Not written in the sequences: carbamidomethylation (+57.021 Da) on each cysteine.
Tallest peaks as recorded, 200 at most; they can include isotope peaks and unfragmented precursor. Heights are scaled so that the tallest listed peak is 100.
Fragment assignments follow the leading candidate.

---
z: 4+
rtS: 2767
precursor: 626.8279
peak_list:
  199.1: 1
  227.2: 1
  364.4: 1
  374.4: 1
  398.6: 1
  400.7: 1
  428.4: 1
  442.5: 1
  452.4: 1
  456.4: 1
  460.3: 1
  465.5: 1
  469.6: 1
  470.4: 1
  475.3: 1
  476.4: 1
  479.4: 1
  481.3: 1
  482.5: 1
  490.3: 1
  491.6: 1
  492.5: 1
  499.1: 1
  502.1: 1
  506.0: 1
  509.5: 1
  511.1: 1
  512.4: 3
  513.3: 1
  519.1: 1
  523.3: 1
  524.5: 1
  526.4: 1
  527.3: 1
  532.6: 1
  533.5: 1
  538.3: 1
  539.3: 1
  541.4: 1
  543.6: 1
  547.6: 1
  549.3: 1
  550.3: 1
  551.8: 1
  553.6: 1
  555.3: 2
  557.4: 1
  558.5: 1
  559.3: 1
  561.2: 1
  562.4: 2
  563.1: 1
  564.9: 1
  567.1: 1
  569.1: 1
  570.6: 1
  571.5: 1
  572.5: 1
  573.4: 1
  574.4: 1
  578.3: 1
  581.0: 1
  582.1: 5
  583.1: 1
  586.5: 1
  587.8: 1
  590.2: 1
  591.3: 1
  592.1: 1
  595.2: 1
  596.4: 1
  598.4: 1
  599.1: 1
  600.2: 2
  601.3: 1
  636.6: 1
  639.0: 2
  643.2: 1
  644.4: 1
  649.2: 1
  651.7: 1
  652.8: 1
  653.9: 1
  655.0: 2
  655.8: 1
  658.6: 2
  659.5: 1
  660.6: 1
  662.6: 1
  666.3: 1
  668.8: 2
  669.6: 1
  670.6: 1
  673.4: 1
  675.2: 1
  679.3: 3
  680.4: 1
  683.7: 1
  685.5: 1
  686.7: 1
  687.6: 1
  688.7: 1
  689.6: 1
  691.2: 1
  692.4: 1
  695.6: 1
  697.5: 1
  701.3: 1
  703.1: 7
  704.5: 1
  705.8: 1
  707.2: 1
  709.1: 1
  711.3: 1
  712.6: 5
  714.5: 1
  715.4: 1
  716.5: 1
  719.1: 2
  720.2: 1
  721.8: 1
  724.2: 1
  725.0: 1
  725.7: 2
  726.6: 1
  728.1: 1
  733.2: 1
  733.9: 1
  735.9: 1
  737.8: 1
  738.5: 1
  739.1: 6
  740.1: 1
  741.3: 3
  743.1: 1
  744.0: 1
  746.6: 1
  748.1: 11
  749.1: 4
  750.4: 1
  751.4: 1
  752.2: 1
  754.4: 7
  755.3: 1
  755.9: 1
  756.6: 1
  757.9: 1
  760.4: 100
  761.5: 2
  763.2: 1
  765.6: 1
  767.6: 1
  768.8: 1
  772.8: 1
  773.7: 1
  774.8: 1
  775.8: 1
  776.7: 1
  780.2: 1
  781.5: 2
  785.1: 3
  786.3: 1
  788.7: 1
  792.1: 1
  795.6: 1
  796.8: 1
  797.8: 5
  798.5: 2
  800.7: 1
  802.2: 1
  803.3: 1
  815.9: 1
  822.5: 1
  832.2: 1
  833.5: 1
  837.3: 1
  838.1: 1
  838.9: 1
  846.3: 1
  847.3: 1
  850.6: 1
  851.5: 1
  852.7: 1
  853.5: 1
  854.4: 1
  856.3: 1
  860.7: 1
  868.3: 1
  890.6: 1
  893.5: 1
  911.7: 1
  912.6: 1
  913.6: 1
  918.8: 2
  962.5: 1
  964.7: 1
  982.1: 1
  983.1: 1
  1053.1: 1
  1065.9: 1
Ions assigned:
y10^2	582.1
y11^2	639.0
y12^2	712.6
y13^2	748.1
y16^2	918.8
y18^3	679.3
y20^3	741.3
y21^3	760.4
Proposed sequence: LIGDAAKNQVAM[Oxidation]NPTNTIFDAKR
Estimated probability: 0.99
Close rivals: -
Theoretical neutral mass: 2503.2853 Da
Error: -1.1 ppm
Share of listed intensity explained: 44%
Precursor neutral mass: 2503.282 Da

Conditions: Origin (species): Gallus gallus. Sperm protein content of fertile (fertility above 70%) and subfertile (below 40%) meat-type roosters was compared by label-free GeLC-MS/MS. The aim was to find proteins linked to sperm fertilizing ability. Sample conditions: material: spermatozoa. The protease used was trypsin. The experiment used LTQ Orbitrap Velos as its mass spectrometer. MS2 resolution: low (0.5 m/z tolerance).